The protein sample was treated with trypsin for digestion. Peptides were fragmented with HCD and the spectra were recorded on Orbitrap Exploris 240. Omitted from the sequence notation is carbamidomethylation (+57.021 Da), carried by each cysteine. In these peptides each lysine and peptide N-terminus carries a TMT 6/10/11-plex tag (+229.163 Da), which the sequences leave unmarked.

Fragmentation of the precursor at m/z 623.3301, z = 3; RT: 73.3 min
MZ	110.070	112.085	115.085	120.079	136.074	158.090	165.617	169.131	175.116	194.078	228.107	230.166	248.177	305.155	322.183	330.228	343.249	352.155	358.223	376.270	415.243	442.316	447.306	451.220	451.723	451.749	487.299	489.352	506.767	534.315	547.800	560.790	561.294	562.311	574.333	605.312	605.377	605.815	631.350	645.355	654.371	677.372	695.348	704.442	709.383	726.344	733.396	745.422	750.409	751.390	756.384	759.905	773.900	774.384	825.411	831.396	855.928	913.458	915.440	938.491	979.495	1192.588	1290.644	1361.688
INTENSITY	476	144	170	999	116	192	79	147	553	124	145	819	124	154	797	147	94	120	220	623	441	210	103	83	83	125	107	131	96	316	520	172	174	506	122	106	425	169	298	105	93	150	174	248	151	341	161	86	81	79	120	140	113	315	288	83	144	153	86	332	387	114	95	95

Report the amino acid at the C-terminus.
Arginine (R).

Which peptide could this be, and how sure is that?
QGFPN[+0.9840]RIVFQEFR
Certainty: firm, 99%

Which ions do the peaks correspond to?
112.09: R-NH3 immonium; 120.08: F immonium; 158.09: y1-NH3; 175.12: y1; 230.17: intact tag; 305.16: y2-NH3; 322.18: y2; 330.23: a1; 358.22: b1; 415.24: b2; 451.22: y3; 534.32: a3; 547.80: y8²⁺; 562.31: b3; 605.31: y9²⁺; 645.36: b9²⁺; 709.38: b10²⁺; 726.34: y5; 773.90: b11²⁺; 774.38: b5; 825.41: y6; 913.46: b6-NH3; 938.49: y7; 1192.59: y9-NH3